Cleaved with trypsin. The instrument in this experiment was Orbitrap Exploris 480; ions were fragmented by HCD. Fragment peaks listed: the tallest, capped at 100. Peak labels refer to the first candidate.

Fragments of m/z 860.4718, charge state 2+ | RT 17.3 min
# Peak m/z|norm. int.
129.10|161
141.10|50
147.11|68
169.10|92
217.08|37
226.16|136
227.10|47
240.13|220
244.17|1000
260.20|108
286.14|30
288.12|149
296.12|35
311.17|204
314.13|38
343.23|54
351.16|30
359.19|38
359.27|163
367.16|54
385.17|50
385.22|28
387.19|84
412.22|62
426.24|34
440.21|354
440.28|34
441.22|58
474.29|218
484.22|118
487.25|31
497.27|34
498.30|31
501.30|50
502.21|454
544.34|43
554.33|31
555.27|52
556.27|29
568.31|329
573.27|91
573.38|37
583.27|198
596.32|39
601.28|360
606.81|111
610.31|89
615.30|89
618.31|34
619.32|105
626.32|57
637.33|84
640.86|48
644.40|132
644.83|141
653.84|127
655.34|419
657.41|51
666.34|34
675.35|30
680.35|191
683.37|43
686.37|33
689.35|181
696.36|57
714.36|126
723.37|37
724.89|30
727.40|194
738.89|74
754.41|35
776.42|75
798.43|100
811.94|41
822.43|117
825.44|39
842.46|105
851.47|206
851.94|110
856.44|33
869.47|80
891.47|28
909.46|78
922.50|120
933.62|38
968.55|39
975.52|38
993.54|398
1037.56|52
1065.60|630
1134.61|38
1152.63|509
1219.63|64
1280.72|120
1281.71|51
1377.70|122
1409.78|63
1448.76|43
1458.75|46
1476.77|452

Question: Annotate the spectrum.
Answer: 129.10 (y1-H2O), 141.10 (a2), 147.11 (y1), 169.10 (b2), 217.08 (internal ES), 226.16 (y2-H2O), 227.10 (internal PE), 240.13 (b3), 244.17 (y2), 288.12 (internal ESA), 296.12 (internal PES-H2O), 311.17 (b4), 314.13 (internal PES), 343.23 (y3), 387.19 (internal ESAV), 412.22 (a5), 426.24 (b9++), 440.21 (b5), 497.27 (b11++), 501.30 (y5), 568.31 (b6), 610.31 (b13++), 637.33 (b7-H2O), 640.86 (y13++), 644.83 (b14-H2O++), 653.84 (b14++), 655.34 (b7), 680.35 (b15-H2O++), 689.35 (b15++), 727.40 (y7), 738.89 (b16++), 776.42 (y16++), 798.43 (y8), 811.94 (y17++), 851.47 (b9), 869.47 (y9), 922.50 (b10), 968.55 (y10), 975.52 (b11-H2O), 993.54 (b11), 1065.60 (y11), 1134.61 (y12-H2O), 1152.63 (y12), 1219.63 (b13), 1280.72 (y13), 1377.70 (b15), 1409.78 (y14), 1458.75 (b16-H2O), 1476.77 (b16)

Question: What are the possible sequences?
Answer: PAAAEKSPVAAPESAVPK
Probability correct: 99%
Could also be: nothing close

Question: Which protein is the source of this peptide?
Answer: Uncharacterized protein (Amuc_0126, B2ULS6), residues 223 to 240.